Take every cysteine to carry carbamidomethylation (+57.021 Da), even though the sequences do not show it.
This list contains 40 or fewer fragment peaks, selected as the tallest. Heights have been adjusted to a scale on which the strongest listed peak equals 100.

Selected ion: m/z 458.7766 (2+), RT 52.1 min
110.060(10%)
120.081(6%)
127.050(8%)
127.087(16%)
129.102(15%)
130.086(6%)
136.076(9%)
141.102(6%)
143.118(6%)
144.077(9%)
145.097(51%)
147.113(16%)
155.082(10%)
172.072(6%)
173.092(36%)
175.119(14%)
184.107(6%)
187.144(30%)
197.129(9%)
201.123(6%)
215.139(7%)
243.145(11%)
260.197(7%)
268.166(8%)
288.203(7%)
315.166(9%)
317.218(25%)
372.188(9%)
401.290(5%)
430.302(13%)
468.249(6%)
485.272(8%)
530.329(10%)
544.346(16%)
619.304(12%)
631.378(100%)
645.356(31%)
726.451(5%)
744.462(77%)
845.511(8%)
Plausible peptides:
1) ATLSNLGLK - 99%
Modifications: none
Elemental formula: C40H73N11O13
Monoisotopic mass: 915.5389 Da
Error: -0.3 ppm
Matched intensity: 72%
Backbone bonds with an ion: 8 of 8
From protein: NADP-dependent oxidoreductase domain-containing protein (GEV33_014433, A0A8J6L751)
Protein positions: 97-105
Protein's organism: Tenebrio molitor
Order taken from the database: none
Identified fragments: 147.113 [y1]; 260.197 [y2]; 317.218 [y3]; 430.302 [y4]; 544.346 [y5]; 631.378 [y6]; 744.462 [y7]; 845.511 [y8]; 173.092 [b2]; 129.102 [y1-H2O]; 130.086 [y1-NH3]; 726.451 [y7-H2O]; 155.082 [b2-H2O]; 268.166 [b3-H2O]; 145.097 [a2]; 187.144 [int. TL-CO]; 197.129 [int. TL-H2O]; 201.123 [int. LS]; 215.139 [int. TL]; 315.166 [int. LSN]; 372.188 [int. SNLG]

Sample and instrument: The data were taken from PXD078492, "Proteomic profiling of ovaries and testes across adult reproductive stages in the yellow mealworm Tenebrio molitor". Species: Tenebrio molitor. Experimental condition: material: ovary; time: 1 days post-eclosion. Enzyme used for proteolysis: trypsin. The fragmentation method was HCD, and the measurements were made on Q Exactive HF.